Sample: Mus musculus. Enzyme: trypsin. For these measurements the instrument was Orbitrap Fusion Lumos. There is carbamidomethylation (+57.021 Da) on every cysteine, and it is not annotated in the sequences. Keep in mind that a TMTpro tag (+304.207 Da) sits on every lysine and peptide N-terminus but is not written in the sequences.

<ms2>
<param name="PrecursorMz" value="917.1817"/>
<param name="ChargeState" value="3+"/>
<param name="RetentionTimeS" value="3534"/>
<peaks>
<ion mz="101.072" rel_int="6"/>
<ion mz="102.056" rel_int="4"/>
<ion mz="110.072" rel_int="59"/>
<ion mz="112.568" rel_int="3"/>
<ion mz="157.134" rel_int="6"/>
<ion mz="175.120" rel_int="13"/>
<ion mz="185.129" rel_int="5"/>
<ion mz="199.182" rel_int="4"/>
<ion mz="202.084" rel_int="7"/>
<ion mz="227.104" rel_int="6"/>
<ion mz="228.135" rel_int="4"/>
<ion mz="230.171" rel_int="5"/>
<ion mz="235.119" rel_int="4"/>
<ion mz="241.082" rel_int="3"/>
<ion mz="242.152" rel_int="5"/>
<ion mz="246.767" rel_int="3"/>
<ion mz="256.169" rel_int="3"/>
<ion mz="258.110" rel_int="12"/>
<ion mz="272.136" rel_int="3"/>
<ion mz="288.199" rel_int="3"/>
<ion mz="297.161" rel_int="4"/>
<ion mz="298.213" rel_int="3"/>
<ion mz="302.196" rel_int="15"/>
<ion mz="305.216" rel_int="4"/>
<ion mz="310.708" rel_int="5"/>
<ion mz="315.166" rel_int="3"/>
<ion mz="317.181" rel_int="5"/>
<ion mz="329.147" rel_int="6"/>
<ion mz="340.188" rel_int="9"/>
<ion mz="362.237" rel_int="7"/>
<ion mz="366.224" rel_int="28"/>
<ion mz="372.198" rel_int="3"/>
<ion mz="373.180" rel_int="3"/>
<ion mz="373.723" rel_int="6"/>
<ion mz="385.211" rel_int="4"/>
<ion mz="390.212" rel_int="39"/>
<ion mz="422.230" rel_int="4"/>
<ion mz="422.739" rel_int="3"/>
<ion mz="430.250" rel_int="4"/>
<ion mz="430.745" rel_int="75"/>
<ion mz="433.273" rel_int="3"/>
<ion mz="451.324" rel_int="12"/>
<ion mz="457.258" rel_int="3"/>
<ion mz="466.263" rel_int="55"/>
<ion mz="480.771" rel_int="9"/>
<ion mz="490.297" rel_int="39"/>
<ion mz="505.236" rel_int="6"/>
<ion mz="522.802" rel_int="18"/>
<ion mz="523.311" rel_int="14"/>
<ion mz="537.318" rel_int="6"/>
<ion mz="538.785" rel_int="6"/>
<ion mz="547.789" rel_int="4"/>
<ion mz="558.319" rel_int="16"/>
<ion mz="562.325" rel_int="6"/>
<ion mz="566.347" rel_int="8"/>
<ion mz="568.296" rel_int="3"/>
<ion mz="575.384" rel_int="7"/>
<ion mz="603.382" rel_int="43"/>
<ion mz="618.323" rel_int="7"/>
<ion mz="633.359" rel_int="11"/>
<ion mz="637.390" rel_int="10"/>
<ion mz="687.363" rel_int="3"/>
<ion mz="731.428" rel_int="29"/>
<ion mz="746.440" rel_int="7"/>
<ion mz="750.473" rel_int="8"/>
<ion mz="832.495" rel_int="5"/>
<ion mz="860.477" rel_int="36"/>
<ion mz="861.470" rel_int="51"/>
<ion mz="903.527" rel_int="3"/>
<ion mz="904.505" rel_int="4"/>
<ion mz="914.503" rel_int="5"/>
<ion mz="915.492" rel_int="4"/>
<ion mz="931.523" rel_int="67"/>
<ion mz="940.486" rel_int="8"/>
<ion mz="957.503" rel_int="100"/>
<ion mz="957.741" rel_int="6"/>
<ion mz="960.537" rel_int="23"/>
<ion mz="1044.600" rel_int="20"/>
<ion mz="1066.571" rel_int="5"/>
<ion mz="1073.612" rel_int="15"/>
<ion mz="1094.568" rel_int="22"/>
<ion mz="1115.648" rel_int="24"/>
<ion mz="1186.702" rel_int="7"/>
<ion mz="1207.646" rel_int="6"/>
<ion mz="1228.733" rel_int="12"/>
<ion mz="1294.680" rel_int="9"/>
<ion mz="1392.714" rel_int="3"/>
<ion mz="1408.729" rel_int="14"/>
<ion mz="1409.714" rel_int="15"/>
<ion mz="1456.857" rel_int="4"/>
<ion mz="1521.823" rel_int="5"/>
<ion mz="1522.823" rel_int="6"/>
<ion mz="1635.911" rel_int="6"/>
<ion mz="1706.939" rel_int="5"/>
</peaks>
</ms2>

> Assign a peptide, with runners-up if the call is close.
GQIQEAIALINSLHPELLDTNR (prob. 99%)

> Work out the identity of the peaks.
y1 = 175.120, y3 = 390.212, y4 = 505.236, y5 = 618.323, y8 = 957.503, y9 = 1094.568, y9++ = 547.789, y10 = 1207.646, y11 = 1294.680, y12 = 1408.729, y13 = 1521.823, b1 = 362.237, b2 = 490.297, b3 = 603.382, b4 = 731.428, b5 = 860.477, b6 = 931.523, b7 = 1044.600, b8 = 1115.648, b9 = 1228.733, y2-NH3 = 272.136, y3-H2O = 372.198, y3-NH3 = 373.180, y8-NH3 = 940.486, y9-H2O++ = 538.785, b6-NH3 = 914.503, a3 = 575.384, a5 = 832.495, a6 = 903.527, internal AI-CO = 157.134, internal AI = 185.129, internal NS = 202.084, internal PE = 227.104, internal IN = 228.135, internal HP = 235.119, internal QI = 242.152, internal AIA = 256.169, internal QE = 258.110, internal IAL = 298.213, internal INS = 315.166, internal QEA = 329.147, internal PEL = 340.188, internal EAIA = 385.211, imm. Q = 101.072, imm. E = 102.056, imm. H = 110.072, tag ion = 305.216, y13 isotope = 1522.823

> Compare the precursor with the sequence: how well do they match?
Calculation gives m/z 917.1771, hence an error of +5.0 ppm.

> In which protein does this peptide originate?
Glucose-induced degradation protein 8 homolog (Gid8, Q9D7M1), residues 77 to 98.

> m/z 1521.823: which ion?
m/z 1521.823, ion y13, the last 13 residues (INSLHPELLDTNR), charge 1+.